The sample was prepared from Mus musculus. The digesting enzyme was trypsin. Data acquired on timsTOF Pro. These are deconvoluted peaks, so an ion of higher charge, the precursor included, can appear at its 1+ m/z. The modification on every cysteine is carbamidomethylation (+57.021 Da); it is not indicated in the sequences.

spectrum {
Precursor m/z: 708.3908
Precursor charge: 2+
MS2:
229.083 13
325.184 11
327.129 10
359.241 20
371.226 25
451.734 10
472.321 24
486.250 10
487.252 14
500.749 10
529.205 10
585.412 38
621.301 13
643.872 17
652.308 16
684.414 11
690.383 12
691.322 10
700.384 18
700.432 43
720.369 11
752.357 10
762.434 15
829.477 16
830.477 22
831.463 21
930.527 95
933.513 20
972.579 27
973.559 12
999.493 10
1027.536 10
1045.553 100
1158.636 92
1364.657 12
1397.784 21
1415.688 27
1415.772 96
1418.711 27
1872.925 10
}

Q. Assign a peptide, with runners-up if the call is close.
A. EKLDTEDLIIAR [99%]

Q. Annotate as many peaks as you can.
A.
359.241 y3 +IAR
472.321 y4 +I
585.412 y5 +L
700.432 y6 +D
829.477 y7 +E
930.527 y8 +T
1045.553 y9 +D
1158.636 y10 +L
643.872 y11++ +K
371.226 b3 +EKL
486.250 b4 +D
1027.536 y9-H2O
1415.772 p